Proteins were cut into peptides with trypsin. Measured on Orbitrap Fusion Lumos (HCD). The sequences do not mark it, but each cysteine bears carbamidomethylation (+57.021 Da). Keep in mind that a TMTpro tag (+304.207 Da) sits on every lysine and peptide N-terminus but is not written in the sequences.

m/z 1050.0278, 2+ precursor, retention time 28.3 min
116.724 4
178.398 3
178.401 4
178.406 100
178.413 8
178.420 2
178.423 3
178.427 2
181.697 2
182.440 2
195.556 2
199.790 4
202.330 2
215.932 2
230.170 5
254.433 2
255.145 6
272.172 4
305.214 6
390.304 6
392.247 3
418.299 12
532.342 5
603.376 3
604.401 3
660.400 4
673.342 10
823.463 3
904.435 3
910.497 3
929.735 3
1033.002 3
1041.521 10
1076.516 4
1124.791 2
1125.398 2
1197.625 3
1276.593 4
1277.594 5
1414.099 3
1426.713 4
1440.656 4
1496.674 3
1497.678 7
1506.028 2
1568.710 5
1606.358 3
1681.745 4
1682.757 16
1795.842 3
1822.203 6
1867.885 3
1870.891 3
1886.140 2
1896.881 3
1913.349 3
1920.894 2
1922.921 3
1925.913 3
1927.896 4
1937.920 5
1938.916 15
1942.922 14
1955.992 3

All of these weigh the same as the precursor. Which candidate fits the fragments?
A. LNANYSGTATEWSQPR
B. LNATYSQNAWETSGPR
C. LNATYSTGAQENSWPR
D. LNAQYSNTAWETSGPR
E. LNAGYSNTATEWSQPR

LNAGYSNTATEWSQPR, option E. Count the b and y ions that match: 8 for A, 6 for B, 6 for C, 6 for D and 12 for E.

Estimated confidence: 99%
Fragment assignments: y2-NH3 (255.15) | y2 (272.17) | intact tag (305.21) | a1 (390.30) | b1 (418.30) | b2 (532.34) | b3 (603.38) | b4 (660.40) | y5 (673.34) | b5 (823.46) | b6 (910.50) | prec-NH3²⁺ (1041.52) | y11 (1276.59) | y11 13C (1277.59) | b11 (1426.71) | y13 (1496.67) | y15 (1681.75)